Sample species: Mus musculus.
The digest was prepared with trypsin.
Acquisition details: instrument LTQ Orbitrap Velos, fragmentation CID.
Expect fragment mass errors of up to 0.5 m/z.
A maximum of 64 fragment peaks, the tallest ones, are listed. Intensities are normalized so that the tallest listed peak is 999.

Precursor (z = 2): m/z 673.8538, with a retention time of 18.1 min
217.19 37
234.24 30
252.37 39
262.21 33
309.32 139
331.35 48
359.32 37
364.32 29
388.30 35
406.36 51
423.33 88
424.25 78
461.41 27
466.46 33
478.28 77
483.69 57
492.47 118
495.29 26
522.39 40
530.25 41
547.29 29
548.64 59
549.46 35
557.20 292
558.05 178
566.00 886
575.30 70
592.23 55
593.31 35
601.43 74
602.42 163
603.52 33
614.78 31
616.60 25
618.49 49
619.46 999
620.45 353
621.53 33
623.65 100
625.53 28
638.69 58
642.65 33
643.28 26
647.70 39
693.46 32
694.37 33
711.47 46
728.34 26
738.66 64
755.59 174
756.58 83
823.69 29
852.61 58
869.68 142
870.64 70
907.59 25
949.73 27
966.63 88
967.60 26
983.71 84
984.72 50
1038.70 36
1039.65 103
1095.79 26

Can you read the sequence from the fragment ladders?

The precursor at m/z 673.8538, charge 2+, has a neutral mass of 1345.693 Da.

For the y series, read from the C-terminus and start from water plus a proton (19.018):
y 252.37: +233.35 = an unresolved gap
y 309.32: +56.95 = G
y 423.33: +114.01 = N
y 522.39: +99.06 = V
y 619.46: +97.07 = P
y 755.59: +136.13 = an unresolved gap
y 869.68: +114.09 = N
y 983.71: +114.03 = N
MH+ minus the last y ion: 362.99 = an unresolved gap

b fragments, read from the N-terminus, starting with one proton (1.007):
b2 217.19: +216.18 = tentatively D + T, or E + S, order unknown
b3 364.32: +147.13 = F
b4 478.28: +113.96 = N
b 1038.70: +560.42 = an unresolved gap
Last b ion to MH+ minus water: 289.99 = an unresolved gap

Sequence with mass gaps: {216.18}FNN{136.13}PVNG{233.35}.

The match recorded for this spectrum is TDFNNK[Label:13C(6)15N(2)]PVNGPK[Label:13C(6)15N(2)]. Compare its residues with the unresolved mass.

216.18: TD, 216.075 by calculation
136.13: K[Label:13C(6)15N(2)], 136.109 by calculation
233.35: PK[Label:13C(6)15N(2)], 233.162 by calculation
Calculated mass 1345.696 Da; observed 1345.693 Da.

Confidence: very high
Labelled peaks:
217.19 b2
234.24 y2-H2O
252.37 y2
309.32 y3
364.32 b3
406.36 y4-NH3
423.33 y4
461.41 b4-NH3
478.28 b4
492.47 y9^2
522.39 y5
566.00 y10^2
575.30 b5-NH3
601.43 y6-H2O
602.42 y6-NH3
603.52 y6-NH3 iso1
619.46 y6
620.45 y6 iso1
623.65 y11^2
711.47 b6-NH3
755.59 y7
756.58 y7 iso1
852.61 y8-NH3
869.68 y8
870.64 y8 iso1
907.59 b8-NH3
966.63 y9-NH3
967.60 y9-NH3 iso1
983.71 y9
984.72 y9 iso1
1038.70 b9